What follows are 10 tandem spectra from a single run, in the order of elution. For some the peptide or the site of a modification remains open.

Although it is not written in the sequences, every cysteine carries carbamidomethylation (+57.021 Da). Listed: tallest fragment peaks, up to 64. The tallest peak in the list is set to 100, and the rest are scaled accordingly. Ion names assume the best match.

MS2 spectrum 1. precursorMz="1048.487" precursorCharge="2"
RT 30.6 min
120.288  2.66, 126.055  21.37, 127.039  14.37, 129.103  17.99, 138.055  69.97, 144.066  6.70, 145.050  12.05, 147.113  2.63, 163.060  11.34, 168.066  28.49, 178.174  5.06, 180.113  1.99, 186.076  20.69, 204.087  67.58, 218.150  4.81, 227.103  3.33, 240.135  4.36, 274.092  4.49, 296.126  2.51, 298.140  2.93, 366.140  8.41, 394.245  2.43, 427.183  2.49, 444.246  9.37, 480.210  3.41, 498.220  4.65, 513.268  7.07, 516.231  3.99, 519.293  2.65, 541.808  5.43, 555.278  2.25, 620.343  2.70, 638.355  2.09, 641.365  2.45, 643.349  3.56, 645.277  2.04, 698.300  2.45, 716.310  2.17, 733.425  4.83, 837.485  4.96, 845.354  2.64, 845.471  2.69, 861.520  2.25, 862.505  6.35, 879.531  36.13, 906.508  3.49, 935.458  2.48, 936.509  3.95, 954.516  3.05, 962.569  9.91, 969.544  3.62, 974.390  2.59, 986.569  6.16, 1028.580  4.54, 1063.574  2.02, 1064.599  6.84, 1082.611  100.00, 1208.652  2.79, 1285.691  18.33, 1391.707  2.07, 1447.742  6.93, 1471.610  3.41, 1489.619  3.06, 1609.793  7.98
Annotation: 147.113: y1; 638.355: y5; 519.293: b4; 620.343: b5; 733.425: b6; 129.103: y1-18; 138.055: ox HexNAc fragment; 144.066: ox HexNAc fragment; 168.066: ox HexNAc-2H2O; 186.076: ox HexNAc-H2O; 204.087: ox HexNAc; 366.140: ox HexHexNAc; 541.808: Y1(2+); 643.349: Y2(2+); 879.531: Y0; 1082.611: Y1; 1285.691: Y2; 1447.742: Y3; 1609.793: Y4
Candidate peptides:
* KLN[+1216.4229]YTLK 0.90

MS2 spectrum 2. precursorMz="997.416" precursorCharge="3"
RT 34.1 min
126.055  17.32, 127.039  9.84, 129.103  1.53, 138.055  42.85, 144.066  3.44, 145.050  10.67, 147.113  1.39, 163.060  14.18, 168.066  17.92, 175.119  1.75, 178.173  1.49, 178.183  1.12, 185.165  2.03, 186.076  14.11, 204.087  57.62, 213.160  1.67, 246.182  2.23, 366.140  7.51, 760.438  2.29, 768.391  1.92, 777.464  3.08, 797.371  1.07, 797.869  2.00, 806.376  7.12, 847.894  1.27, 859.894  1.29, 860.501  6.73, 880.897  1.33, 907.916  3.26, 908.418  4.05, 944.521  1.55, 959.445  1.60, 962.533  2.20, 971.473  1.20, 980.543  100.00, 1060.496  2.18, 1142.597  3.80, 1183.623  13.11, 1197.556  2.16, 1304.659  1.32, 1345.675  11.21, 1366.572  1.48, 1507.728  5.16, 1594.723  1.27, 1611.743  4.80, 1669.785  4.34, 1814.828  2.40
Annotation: 147.113: y1; 246.182: y2; 959.445: y9; 1060.496: y10; 1197.556: y11; 1366.572: b13; 129.103: y1-18; 138.055: ox HexNAc fragment; 144.066: ox HexNAc fragment; 168.066: ox HexNAc-2H2O; 186.076: ox HexNAc-H2O; 204.087: ox HexNAc; 366.140: ox HexHexNAc; 806.376: Y0(2+); 907.916: Y1(2+); 1611.743: Y0; 1814.828: Y1; 908.418: Y1(2+)+i
Candidate peptides:
* N[+1378.4757]ATQHTSGYFGSDVK 0.90

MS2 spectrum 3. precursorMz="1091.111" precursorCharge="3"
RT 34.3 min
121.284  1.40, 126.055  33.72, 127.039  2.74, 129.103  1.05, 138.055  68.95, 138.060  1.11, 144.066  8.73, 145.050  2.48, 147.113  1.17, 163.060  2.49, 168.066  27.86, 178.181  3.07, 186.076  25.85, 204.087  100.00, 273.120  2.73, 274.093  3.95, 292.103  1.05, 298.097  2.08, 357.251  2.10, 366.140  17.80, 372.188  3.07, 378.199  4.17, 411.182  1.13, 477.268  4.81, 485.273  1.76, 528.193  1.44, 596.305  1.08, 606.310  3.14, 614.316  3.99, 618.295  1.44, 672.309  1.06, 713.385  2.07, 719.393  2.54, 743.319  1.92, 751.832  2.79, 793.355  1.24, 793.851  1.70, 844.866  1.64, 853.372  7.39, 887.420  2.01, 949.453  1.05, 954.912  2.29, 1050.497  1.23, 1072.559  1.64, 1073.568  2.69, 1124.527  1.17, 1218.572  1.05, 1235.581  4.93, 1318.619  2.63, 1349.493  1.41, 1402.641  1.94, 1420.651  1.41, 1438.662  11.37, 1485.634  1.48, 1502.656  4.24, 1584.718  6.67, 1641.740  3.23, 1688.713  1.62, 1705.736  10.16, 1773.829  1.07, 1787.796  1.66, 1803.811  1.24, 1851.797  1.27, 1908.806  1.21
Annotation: 147.113: y1; 357.251: y3; 298.097: b2; 411.182: b3; 129.103: y1-18; 138.055: ox HexNAc fragment; 144.066: ox HexNAc fragment; 168.066: ox HexNAc-2H2O; 186.076: ox HexNAc-H2O; 204.087: ox HexNAc; 366.140: ox HexHexNAc; 528.193: ox Hex2HexNAc; 751.832: Y0(2+); 853.372: Y1(2+); 954.912: Y2(2+); 1502.656: Y0; 1705.736: Y1; 1851.797: Y1+Fuc; 1908.806: Y2
Candidate peptides:
* CHLNNSECMPIK, glycosylated (about 1769 Da of glycan, composition uncertain) 0.90

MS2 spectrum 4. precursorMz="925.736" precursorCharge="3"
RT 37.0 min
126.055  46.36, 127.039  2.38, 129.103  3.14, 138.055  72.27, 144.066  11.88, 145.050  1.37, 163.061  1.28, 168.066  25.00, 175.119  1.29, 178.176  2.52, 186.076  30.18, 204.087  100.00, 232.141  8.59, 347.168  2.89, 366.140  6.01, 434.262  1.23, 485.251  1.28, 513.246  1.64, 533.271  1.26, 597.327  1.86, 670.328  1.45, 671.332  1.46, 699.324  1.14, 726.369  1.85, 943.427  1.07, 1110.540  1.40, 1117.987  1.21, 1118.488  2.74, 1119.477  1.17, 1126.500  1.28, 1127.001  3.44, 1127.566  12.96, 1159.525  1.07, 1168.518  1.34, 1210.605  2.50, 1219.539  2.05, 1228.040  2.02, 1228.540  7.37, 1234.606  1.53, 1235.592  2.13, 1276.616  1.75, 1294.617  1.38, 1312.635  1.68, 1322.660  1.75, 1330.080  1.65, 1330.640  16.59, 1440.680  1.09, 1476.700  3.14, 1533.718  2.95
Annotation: 434.262: y4; 597.327: y5; 726.369: y6; 129.103: y1-18; 138.055: ox HexNAc fragment; 144.066: ox HexNAc fragment; 168.066: ox HexNAc-2H2O; 186.076: ox HexNAc-H2O; 204.087: ox HexNAc; 366.140: ox HexHexNAc; 1127.566: Y0; 1330.640: Y1; 1476.700: Y1+Fuc; 1533.718: Y2
Candidate peptides:
* NSTVEYSLSK with an N-glycan of about 1648 Da, composition not settled 0.90

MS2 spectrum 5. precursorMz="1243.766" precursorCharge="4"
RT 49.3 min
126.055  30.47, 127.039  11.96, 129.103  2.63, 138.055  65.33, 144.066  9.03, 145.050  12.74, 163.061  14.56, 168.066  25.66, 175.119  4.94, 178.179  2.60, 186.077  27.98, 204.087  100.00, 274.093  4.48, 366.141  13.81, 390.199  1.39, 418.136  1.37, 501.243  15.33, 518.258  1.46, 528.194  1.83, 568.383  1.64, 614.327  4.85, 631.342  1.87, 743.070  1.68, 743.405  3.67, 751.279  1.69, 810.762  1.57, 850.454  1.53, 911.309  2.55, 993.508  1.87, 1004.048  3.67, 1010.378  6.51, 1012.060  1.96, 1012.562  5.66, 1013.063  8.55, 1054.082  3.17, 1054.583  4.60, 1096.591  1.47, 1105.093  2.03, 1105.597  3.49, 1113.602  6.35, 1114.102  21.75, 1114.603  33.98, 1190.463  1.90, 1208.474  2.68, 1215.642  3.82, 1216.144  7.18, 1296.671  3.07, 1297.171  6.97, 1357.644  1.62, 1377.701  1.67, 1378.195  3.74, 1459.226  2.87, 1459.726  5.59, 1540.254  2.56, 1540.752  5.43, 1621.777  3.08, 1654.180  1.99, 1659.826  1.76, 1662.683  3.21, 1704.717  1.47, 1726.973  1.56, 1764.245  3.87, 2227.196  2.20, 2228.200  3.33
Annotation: 390.199: y4; 518.258: y5; 631.342: y6; 993.508: y9; 751.279: b6; 911.309: b7; 1010.378: b8; 1208.474: b10; 129.103: y1-18; 1190.463: b10-18; 138.055: ox HexNAc fragment; 144.066: ox HexNAc fragment; 168.066: ox HexNAc-2H2O; 186.077: ox HexNAc-H2O; 204.087: ox HexNAc; 366.141: ox HexHexNAc; 528.194: ox Hex2HexNAc; 1662.683: Y0(2+); 1764.245: Y1(2+)
Candidate peptides:
* MGCQHHCVPTPSGPTCYCNSSFQLQADGK, glycosylated (about 1648 Da of glycan, composition uncertain) 0.90

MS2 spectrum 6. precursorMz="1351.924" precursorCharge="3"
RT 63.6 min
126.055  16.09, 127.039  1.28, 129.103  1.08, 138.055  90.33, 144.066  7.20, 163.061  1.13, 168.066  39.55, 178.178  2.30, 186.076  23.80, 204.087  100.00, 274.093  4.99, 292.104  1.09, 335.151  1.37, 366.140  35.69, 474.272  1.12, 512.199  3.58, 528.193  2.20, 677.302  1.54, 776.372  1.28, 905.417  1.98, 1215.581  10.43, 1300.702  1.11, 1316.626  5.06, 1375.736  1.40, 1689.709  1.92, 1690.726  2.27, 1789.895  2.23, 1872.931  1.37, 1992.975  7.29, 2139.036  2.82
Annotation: 335.151: y2; 677.302: y5; 776.372: y6; 905.417: y7; 1215.581: y10; 1316.626: y11; 474.272: b4; 138.055: ox HexNAc fragment; 144.066: ox HexNAc fragment; 168.066: ox HexNAc-2H2O; 186.076: ox HexNAc-H2O; 204.087: ox HexNAc; 366.140: ox HexHexNAc; 512.199: ox HexHexNAcFuc; 528.193: ox Hex2HexNAc; 1789.895: Y0; 1992.975: Y1; 2139.036: Y1+Fuc
Candidate peptides:
* FLNVTPNVEVNVECR carrying about 2264 Da of N-glycan of unsettled composition 0.90

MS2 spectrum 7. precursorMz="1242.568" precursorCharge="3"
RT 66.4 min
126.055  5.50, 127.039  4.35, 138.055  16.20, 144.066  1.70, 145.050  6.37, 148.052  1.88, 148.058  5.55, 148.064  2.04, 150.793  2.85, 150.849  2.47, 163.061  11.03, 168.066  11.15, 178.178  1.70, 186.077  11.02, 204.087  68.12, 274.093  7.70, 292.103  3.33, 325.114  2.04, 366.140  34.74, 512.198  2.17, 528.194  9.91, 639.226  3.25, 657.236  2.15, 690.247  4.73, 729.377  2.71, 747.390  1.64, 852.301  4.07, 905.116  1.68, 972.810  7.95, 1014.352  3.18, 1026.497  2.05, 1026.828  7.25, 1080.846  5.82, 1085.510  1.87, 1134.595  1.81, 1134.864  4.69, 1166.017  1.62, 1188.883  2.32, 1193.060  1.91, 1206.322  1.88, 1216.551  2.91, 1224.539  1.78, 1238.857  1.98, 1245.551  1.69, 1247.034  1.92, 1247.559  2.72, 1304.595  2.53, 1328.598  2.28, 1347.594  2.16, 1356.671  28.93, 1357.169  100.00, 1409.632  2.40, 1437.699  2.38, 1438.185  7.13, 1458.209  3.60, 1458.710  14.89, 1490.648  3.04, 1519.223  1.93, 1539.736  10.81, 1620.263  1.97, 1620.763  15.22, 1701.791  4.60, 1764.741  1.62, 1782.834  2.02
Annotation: no assignments
Candidate peptides: not identified

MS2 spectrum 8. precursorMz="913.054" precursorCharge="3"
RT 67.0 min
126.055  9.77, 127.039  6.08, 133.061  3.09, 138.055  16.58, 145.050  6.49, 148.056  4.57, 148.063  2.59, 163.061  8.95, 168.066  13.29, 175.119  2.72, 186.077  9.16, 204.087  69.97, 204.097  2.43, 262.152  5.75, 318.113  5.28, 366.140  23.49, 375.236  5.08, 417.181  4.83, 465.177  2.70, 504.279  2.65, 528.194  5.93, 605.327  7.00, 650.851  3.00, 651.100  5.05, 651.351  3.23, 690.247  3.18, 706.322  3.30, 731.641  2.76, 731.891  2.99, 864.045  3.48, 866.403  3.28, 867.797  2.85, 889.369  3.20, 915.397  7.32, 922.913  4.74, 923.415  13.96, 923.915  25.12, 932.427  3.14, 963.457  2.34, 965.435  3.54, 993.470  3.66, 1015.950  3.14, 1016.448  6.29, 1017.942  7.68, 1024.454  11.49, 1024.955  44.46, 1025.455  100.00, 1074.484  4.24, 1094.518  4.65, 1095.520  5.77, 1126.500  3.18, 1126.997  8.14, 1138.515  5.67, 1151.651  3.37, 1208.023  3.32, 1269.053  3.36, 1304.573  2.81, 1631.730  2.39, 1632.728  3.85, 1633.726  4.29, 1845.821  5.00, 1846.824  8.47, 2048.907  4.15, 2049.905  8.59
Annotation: 175.119: y1; 262.152: y2; 375.236: y3; 504.279: y4; 605.327: y5; 993.470: y8; 1094.518: y9; 318.113: b3; 417.181: b4; 138.055: ox HexNAc fragment; 168.066: ox HexNAc-2H2O; 186.077: ox HexNAc-H2O; 204.087: ox HexNAc; 366.140: ox HexHexNAc; 528.194: ox Hex2HexNAc; 922.913: Y0(2+); 1024.454: Y1(2+); 1095.520: y9+i
Candidate peptides:
* DAMVGN[+892.3172]YTCEVTELSR 0.90

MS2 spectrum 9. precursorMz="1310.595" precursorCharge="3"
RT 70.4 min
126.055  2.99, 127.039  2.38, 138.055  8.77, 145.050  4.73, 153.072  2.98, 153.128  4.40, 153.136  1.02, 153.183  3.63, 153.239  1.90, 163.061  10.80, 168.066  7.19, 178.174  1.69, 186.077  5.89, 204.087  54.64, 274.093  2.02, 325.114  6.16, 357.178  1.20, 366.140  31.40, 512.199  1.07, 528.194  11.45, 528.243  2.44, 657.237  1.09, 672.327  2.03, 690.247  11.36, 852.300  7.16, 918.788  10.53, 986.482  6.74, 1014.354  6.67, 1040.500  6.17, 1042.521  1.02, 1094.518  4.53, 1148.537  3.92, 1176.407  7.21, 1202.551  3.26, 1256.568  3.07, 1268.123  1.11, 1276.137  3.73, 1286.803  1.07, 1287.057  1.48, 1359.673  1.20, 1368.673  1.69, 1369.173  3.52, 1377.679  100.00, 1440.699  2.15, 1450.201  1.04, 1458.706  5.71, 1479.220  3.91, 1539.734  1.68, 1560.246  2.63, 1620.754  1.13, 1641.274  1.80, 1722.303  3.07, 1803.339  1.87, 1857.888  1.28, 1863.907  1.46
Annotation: no assignments
Candidate peptides: no peptide assigned

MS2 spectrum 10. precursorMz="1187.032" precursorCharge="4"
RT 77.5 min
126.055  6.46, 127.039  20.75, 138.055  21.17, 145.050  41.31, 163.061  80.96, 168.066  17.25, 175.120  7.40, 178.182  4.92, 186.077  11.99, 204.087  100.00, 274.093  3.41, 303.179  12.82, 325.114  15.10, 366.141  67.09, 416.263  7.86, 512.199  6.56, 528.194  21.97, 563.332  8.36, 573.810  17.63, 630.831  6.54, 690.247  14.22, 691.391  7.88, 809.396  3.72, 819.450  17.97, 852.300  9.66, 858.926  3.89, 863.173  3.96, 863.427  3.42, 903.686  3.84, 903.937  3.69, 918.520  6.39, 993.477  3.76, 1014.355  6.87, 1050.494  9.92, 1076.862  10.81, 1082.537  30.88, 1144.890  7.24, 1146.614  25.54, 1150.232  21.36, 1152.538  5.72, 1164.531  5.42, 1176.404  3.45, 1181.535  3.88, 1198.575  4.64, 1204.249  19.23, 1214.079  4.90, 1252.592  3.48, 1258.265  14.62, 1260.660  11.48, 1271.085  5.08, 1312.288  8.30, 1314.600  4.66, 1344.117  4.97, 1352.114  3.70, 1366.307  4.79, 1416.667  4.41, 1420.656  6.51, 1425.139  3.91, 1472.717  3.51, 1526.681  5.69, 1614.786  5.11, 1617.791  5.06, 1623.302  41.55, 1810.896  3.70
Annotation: 175.120: y1; 303.179: y2; 416.263: y3; 563.332: y4; 691.391: y5; 819.450: y6; 918.520: y7; 1146.614: y9; 573.810: y9(2+); 1260.660: y10; 630.831: y10(2+); 1617.791: y13; 809.396: y13(2+); 858.926: y14(2+); 863.427: b9-18; 138.055: ox HexNAc fragment; 168.066: ox HexNAc-2H2O; 186.077: ox HexNAc-H2O; 204.087: ox HexNAc; 366.141: ox HexHexNAc; 528.194: ox Hex2HexNAc; 1082.537: Y1(3+); 1150.232: Y2(3+); 1204.249: Y3(3+); 1258.265: Y4(3+); 1312.288: Y5(3+); 1623.302: Y1(2+)
Candidate peptides:
* VMHGGANITGFQIVNNENPMVQQFIQR with an N-glycan of about 1703 Da, composition not settled 0.90

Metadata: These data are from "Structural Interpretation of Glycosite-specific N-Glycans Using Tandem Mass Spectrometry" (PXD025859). The study develops StrucGP, an algorithm for interpreting site-specific N-glycan structures on intact glycopeptides from tandem mass spectra. Intact glycopeptides from mouse brain, Drosophila cells and a mixture of four standard glycoproteins were analysed, using different combinations of desalting and enrichment columns and exoglycosidase digestions (sialidase, fucosidase, hexosaminidase, galactosidase) to validate the structure assignments. Recorded for this sample: organism: Mus musculus; material: brain; treatment: untreated; extract: MAX glycopeptide enrichment. The digestion used trypsin. Measured on Orbitrap Fusion Lumos (HCD).